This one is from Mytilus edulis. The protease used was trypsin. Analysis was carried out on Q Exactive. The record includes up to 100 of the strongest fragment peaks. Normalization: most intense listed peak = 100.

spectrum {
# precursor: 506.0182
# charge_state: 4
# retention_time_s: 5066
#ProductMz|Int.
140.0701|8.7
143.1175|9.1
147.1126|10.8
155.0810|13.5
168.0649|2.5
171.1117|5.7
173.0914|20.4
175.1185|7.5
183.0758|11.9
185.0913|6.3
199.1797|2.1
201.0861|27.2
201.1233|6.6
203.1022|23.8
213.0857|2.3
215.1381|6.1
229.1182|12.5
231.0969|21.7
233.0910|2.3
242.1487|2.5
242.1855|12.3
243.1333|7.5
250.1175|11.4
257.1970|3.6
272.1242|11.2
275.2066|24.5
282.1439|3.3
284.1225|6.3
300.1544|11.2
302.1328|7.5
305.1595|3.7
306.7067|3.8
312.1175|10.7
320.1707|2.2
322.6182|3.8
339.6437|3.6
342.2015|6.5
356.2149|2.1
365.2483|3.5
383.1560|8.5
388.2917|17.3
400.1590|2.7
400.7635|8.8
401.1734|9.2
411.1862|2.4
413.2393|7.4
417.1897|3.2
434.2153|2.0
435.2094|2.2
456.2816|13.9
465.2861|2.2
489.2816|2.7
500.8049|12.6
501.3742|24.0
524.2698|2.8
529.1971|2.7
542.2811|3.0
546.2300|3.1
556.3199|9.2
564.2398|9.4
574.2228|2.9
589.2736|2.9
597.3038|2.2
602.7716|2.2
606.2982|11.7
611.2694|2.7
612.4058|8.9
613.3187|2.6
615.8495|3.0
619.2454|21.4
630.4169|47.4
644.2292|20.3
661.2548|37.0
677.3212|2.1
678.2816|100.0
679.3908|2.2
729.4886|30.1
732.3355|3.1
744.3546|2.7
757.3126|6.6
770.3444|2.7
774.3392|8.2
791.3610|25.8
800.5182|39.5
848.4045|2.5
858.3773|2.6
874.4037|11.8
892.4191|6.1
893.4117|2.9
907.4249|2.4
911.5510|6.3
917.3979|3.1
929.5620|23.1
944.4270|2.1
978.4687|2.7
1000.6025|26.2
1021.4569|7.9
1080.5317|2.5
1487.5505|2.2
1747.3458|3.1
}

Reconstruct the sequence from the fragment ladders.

The precursor appears at m/z 506.0182 with charge 4+; its neutral mass is 2020.044 Da.

y series | from C-terminus | start H2O + H+ (19.018):
y1 147.1126: +128.0948 = K
y2 275.2066: +128.0940 = K
y3 388.2917: +113.0851 = L/I
y4 501.3742: +113.0825 = L/I
y5 630.4169: +129.0427 = E
y6 729.4886: +99.0717 = V
y7 800.5182: +71.0296 = A
y8 929.5620: +129.0438 = E
y9 1000.6025: +71.0405 = A
Gap between the last y ion and the whole peptide (MH+): 1020.45 = a gap of unknown composition

b ions: N-terminus first, starting mass one proton (1.007):
b 434.2153: +433.2080 = a gap of unknown composition
b 678.2816: +244.0663 = a gap, perhaps D + E
b 791.3610: +113.0794 = L/I
b 892.4191: +101.0581 = T
b 1021.4569: +129.0378 = E

Partial sequence: <433.2080><244.0663>LTEAEAVELLKK. L = Leu or Ile.

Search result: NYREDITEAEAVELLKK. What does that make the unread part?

433.2080 Da is NYR, whose residues add up to 433.207.
244.0663 Da is ED, whose residues add up to 244.070.
Whole peptide: calculated 2020.048 Da, measured 2020.044.

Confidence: 0.99
Annotation: 147.1126 is y(1)+, 275.2066 is y(2)+, 388.2917 is y(3)+, 501.3742 is y(4)+, 630.4169 is y(5)+, 729.4886 is y(6)+, 365.2483 is y(6)++, 800.5182 is y(7)+, 400.7635 is y(7)++, 929.5620 is y(8)+, 465.2861 is y(8)++, 1000.6025 is y(9)+, 500.8049 is y(9)++, 615.8495 is y(11)++, 434.2153 is b(3)+, 678.2816 is b(5)+, 339.6437 is b(5)++, 791.3610 is b(6)+, 892.4191 is b(7)+, 1021.4569 is b(8)+, 611.2694 is b(10)++, 257.1970 is y(2)-H2O+, 612.4058 is y(5)-H2O+, 306.7067 is y(5)-H2O++, 911.5510 is y(8)-H2O+, 456.2816 is y(8)-H2O++, 556.3199 is y(10)-H2O++, 417.1897 is b(3)-NH3+, 546.2300 is b(4)-NH3+, 661.2548 is b(5)-NH3+, 774.3392 is b(6)-NH3+, 874.4037 is b(7)-H2O+, 250.1175 is a(2)+, 143.1175 is int(AV-CO), 171.1117 is int(AV), 173.0914 is int(EA-CO), 183.0758 is int(EA-H2O), 201.0861 is int(EA), 201.1233 is int(DI-CO), 203.1022 is int(TE-CO), 213.0857 is int(TE-H2O), 215.1381 is int(IT), 229.1182 is int(DI), 231.0969 is int(TE), 242.1855 is int(LK), 243.1333 is int(EL), 272.1242 is int(AEA), 282.1439 is int(EAV-H2O), 284.1225 is int(TEA-H2O), 300.1544 is int(EAV), 302.1328 is int(TEA), 320.1707 is int(YR), 342.2015 is int(VEL), 356.2149 is int(ELL), 413.2393 is int(AVEL), 564.2398 is int(YRED)